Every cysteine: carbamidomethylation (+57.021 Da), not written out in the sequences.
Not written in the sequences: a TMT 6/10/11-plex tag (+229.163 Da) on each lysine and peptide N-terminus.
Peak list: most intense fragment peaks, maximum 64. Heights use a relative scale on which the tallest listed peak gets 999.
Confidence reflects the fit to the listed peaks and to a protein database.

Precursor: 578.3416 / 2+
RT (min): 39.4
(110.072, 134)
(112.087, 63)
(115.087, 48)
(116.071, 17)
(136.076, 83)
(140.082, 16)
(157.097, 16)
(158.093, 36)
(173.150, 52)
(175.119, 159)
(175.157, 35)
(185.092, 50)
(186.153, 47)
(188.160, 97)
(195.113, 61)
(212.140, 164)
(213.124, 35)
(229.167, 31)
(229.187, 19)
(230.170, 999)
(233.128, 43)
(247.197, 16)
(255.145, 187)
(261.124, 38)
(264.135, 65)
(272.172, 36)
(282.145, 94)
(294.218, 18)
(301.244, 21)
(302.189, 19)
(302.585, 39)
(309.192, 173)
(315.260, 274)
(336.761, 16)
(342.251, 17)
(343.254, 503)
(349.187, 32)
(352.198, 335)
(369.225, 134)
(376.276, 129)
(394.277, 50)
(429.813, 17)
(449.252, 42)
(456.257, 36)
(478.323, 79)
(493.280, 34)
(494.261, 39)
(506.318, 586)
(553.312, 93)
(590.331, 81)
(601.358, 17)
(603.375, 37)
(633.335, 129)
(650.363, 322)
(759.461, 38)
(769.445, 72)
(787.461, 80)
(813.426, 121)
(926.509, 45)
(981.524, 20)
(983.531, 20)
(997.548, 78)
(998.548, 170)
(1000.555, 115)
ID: LYPPSPPR 0.99
Modifications: only the fixed ones | Molecular formula: C52[13C]4H87N12[15N]O13 | Theoretical neutral mass: 1154.6651 Da | Mass error: +3.1 ppm | Cleavages seen: 7 of 7 | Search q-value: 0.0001 | Protein match: Titin (Ttn, A2ASS6) | Location: 15870-15877 | Species: Mus musculus | Residues whose order the peaks leave open: none
Assignments:
(110.072, 134) "?"
(112.087, 63) "Imm-R-NH3"
(115.087, 48) "?"
(116.071, 17) "?"
(136.076, 83) "Imm-Y"
(140.082, 16) "?"
(157.097, 16) "int(PS-CO)"
(158.093, 36) "y(1)-NH3"
(173.150, 52) "?"
(175.119, 159) "y(1)"
(175.157, 35) "?"
(185.092, 50) "int(PS)"
(186.153, 47) "?"
(188.160, 97) "?"
(195.113, 61) "int(PP)"
(212.140, 164) "?"
(213.124, 35) "?"
(229.167, 31) "?"
(229.187, 19) "?"
(230.170, 999) "whole tag"
(233.128, 43) "int(YP-CO)"
(247.197, 16) "?"
(255.145, 187) "y(2)-NH3"
(261.124, 38) "int(YP)"
(264.135, 65) "int(PPS-H2O)"
(272.172, 36) "y(2)"
(282.145, 94) "int(PPS)"
(294.218, 18) "?"
(301.244, 21) "?"
(302.189, 19) "?"
(302.585, 39) "?"
(309.192, 173) "?"
(315.260, 274) "a(1)"
(336.761, 16) "?"
(342.251, 17) "?"
(343.254, 503) "b(1)"
(349.187, 32) "?"
(352.198, 335) "y(3)-NH3"
(369.225, 134) "y(3)"
(376.276, 129) "?"
(394.277, 50) "?"
(429.813, 17) "?"
(449.252, 42) "?"
(456.257, 36) "y(4)"
(478.323, 79) "a(2)"
(493.280, 34) "?"
(494.261, 39) "?"
(506.318, 586) "b(2)"
(553.312, 93) "y(5)"
(590.331, 81) "?"
(601.358, 17) "?"
(603.375, 37) "b(3)"
(633.335, 129) "y(6)-NH3"
(650.363, 322) "y(6)"
(759.461, 38) "a(5)"
(769.445, 72) "b(5)-H2O"
(787.461, 80) "b(5)"
(813.426, 121) "y(7)"
(926.509, 45) "?"
(981.524, 20) "?"
(983.531, 20) "?"
(997.548, 78) "?"
(998.548, 170) "?"
(1000.555, 115) "?"

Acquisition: This sample is of Mus musculus origin. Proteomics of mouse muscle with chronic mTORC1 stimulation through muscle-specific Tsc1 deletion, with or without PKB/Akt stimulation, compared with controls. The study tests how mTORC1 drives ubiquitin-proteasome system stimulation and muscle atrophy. The sample: material: skeletal muscle. Proteins were cut into peptides with trypsin. These spectra were measured on Q Exactive HF.